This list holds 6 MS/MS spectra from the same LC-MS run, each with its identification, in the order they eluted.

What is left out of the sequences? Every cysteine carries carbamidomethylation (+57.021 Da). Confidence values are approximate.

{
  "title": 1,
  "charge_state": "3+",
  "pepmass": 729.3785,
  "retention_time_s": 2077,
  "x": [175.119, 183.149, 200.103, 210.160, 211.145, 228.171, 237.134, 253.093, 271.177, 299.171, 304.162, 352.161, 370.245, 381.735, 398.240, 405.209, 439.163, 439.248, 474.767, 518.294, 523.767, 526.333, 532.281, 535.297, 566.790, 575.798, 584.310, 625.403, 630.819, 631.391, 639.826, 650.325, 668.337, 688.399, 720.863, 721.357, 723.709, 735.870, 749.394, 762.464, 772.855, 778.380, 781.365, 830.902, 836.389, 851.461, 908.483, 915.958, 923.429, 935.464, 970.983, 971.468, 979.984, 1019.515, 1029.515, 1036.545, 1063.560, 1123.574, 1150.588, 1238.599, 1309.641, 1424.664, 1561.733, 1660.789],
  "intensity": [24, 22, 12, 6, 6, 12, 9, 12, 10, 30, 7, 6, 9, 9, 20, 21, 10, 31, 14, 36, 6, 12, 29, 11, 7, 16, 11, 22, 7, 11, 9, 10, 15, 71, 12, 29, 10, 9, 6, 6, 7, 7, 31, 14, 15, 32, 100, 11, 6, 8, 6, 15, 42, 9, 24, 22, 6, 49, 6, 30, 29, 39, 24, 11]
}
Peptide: KVGAAVVHDADSQGYGILTER [almost certain]
Elemental formula: C94H152N28O32
Explained intensity: 83%
Residues the ladder does not order: G3-A4, A5-V6
Fragment matches:
175.119 y1
304.162 y2
405.209 y3
518.294 y4
688.399 y6
851.461 y7
908.483 y8
1036.545 y9
1123.574 y10
1238.599 y11
1309.641 y12
1424.664 y13
1561.733 y14
781.365 y14++
1660.789 y15
830.902 y15++
915.958 y17++
979.984 y19++
1029.515 y20++
228.171 b2
526.333 b6
625.403 b7
762.464 b8
381.735 b8++
439.248 b9++
474.767 b10++
1063.560 b11
532.281 b11++
1150.588 b12
575.798 b12++
639.826 b13++
668.337 b14++
778.380 b16++
1019.515 y9-NH3
772.855 y14-NH3++
970.983 y19-H2O++
971.468 y19-NH3++
210.160 b2-H2O
211.145 b2-NH3
523.767 b11-NH3++
566.790 b12-H2O++
630.819 b13-H2O++
723.709 precursor-NH3+++
200.103 internal-GAA
237.134 internal-VH
253.093 internal-HD
299.171 internal-VGAA
352.161 internal-VHD

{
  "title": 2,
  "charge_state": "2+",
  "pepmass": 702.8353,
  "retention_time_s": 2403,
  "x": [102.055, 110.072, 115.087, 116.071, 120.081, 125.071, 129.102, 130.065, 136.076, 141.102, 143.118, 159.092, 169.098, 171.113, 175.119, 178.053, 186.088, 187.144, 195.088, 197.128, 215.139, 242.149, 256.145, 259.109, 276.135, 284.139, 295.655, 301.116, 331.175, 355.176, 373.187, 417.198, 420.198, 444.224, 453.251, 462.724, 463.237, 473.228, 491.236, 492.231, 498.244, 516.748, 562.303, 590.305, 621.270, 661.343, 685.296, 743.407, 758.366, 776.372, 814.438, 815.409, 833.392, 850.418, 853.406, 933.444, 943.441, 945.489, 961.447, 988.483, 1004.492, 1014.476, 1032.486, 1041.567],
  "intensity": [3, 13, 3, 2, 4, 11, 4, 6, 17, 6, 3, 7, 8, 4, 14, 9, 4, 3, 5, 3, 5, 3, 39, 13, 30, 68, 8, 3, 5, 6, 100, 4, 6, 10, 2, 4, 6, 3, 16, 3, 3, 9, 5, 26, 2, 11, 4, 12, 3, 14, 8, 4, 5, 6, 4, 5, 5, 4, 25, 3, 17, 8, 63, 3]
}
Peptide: HGGPAAVADGQAPWA [almost certain]
Elemental formula: C62H89N19O19
Explained intensity: 75%
Residues the ladder does not order: H1-G2, G3-A5, W14-A15
Fragment matches:
276.135 y2
373.187 y3
444.224 y4
195.088 b2
420.198 b5
491.236 b6
590.305 b7
295.655 b7++
661.343 b8
331.175 b8++
776.372 b9
833.392 b10
417.198 b10++
961.447 b11
1032.486 b12
516.748 b12++
355.176 y3-H2O
473.228 b6-H2O
758.366 b9-H2O
943.441 b11-H2O
1014.476 b12-H2O
1004.492 a12
141.102 internal-PA-CO
143.118 internal-AV-CO
169.098 internal-PA
171.113 internal-AV
186.088 internal-GQ
242.149 internal-AAV
256.145 internal-PW-CO
284.139 internal-PW
301.116 internal-DGQ
110.072 imm(H)
159.092 imm(W)

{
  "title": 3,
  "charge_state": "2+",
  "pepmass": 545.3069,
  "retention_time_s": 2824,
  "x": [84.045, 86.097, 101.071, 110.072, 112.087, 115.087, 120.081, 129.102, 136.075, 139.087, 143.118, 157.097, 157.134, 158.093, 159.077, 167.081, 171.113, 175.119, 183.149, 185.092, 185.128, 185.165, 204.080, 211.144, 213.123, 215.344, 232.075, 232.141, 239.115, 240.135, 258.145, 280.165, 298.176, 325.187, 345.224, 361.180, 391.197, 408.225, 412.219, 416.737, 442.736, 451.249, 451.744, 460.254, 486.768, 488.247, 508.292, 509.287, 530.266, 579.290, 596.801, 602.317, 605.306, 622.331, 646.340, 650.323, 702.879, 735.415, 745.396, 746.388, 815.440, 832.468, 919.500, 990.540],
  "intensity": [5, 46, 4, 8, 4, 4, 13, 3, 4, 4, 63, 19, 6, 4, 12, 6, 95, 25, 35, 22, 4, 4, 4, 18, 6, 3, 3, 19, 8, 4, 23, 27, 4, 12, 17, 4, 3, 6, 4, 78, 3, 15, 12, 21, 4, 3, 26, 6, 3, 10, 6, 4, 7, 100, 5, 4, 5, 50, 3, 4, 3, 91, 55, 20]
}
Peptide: VASPLNYLGR [almost certain]
Elemental formula: C49H80N14O14
Explained intensity: 88%
Residues the ladder does not order: none
Fragment matches:
175.119 y1
232.141 y2
345.224 y3
508.292 y4
622.331 y5
735.415 y6
832.468 y7
416.737 y7++
919.500 y8
460.254 y8++
990.540 y9
171.113 b2
258.145 b3
158.093 y1-NH3
605.306 y5-NH3
815.440 y7-NH3
408.225 y7-NH3++
451.249 y8-H2O++
451.744 y8-NH3++
486.768 y9-H2O++
240.135 b3-H2O
143.118 a2
157.097 internal-SP-CO
159.077 internal-AS
167.081 internal-SP-H2O
183.149 internal-PL-CO
185.092 internal-SP
211.144 internal-PL
280.165 internal-SPL-H2O
298.176 internal-SPL
325.187 internal-PLN
391.197 internal-LNY
412.219 internal-SPLN
488.247 internal-PLNY
86.097 imm(L/I)
112.087 imm(R-NH3)
136.075 imm(Y)

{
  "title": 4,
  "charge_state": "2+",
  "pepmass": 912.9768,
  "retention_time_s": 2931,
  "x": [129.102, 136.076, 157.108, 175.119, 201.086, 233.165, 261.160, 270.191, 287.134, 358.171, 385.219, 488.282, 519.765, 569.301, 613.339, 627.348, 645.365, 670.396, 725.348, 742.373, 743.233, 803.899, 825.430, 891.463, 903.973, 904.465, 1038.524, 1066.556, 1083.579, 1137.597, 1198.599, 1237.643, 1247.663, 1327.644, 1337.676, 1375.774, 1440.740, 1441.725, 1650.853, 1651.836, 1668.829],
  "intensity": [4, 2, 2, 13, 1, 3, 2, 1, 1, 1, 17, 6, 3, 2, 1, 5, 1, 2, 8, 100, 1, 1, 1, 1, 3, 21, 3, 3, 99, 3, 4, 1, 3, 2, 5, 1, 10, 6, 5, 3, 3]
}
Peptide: RIDIEDPQAVAELAER [almost certain]
Elemental formula: C77H129N23O28
Explained intensity: 91%
Residues the ladder does not order: P7-A9, A11-E12, L13-E15
Fragment matches:
175.119 y1
488.282 y4
1083.579 y10
1198.599 y11
1327.644 y12
1440.740 y13
1668.829 y15
270.191 b2
385.219 b3
627.348 b5
742.373 b6
1038.524 b9
519.765 b9++
1137.597 b10
569.301 b10++
1337.676 b12
1650.853 b15
157.108 y1-H2O
287.134 y2-NH3
358.171 y3-NH3
1066.556 y10-NH3
1651.836 y15-NH3
725.348 b6-NH3
903.973 precursor-H2O++
904.465 precursor-NH3++
201.086 internal-AE

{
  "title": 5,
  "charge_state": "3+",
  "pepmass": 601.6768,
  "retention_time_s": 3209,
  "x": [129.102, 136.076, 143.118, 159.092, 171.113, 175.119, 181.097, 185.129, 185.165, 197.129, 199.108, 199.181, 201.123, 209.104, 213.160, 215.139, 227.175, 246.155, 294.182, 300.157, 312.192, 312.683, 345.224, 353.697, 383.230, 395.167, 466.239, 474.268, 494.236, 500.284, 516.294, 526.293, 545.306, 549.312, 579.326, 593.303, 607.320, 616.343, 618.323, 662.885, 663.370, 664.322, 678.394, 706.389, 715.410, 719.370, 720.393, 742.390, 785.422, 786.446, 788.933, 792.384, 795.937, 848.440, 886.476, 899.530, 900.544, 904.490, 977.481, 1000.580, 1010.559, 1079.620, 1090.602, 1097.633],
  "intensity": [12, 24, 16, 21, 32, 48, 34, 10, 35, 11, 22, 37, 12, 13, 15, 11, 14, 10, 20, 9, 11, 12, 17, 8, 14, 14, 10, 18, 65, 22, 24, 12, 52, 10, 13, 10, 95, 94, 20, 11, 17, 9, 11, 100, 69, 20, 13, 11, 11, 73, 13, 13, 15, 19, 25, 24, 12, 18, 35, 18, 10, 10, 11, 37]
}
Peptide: HADAVIVPTLAVAAEVAR [almost certain]
Elemental formula: C80H135N23O24
Explained intensity: 72%
Residues the ladder does not order: H1-A2, D3-A4
Fragment matches:
175.119 y1
246.155 y2
345.224 y3
474.268 y4
545.306 y5
616.343 y6
715.410 y7
786.446 y8
899.530 y9
1000.580 y10
1097.633 y11
209.104 b2
395.167 b4
494.236 b5
607.320 b6
706.389 b7
353.697 b7++
904.490 b9
1079.620 y11-H2O
886.476 b9-H2O
500.284 b10-H2O++
466.239 a5
579.326 a6
678.394 a7
143.118 internal-AV-CO
171.113 internal-AV
181.097 internal-PT-H2O
185.129 internal-LA
185.165 internal-VI-CO
197.129 internal-VP
199.108 internal-PT
213.160 internal-VI
215.139 internal-TL
294.182 internal-PTL-H2O
300.157 internal-AEV
312.192 internal-PTL
383.230 internal-PTLA

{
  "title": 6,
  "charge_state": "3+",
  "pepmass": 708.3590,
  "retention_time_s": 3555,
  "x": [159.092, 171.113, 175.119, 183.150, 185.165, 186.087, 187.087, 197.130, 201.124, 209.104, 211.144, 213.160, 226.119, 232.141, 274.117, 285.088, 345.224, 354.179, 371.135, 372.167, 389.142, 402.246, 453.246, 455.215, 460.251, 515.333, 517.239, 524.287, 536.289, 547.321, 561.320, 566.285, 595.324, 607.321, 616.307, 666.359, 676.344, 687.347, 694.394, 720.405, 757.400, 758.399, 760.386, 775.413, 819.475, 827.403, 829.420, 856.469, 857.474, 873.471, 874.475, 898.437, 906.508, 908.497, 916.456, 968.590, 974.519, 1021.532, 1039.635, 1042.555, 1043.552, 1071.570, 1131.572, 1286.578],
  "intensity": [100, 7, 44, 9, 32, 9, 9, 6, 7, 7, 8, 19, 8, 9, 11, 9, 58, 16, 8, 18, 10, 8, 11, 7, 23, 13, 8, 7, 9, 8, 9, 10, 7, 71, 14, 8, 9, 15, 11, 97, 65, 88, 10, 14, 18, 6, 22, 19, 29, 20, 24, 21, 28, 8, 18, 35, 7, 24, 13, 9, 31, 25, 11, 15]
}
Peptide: YPQQVAAASWDSVIFDIGR [almost certain]
Elemental formula: C97H143N25O29
Explained intensity: 50%
Residues the ladder does not order: Y1-Q4
Fragment matches:
175.119 y1
232.141 y2
345.224 y3
460.251 y4
607.321 y5
720.405 y6
819.475 y7
906.508 y8
1021.532 y9
517.239 b4
616.307 b5
687.347 b6
829.420 b8
916.456 b9
898.437 b9-H2O
1286.578 b12-H2O
171.113 internal-VA
226.119 internal-PQ
274.117 internal-SW
354.179 internal-PQQ
453.246 internal-PQQV
524.287 internal-PQQVA
595.324 internal-PQQVAA
159.092 imm(W)
Another precursor seems to contribute: VIMQDFTGVPCVVDLAAMR (3+), giving b2 213.160, y5 561.320, y6 676.344, y7 775.413, y10 1131.572

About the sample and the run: Sampled organism(s): Frankia alni ACN14a. Proteomic profiling of the nitrogen-fixing actinobacterium Frankia alni ACN14a to define proteins involved in its molecular dialogue with its actinorhizal plant host. Conditions of this sample: strain: ACN14a. Digest: trypsin. Mass spectrometer: Q Exactive.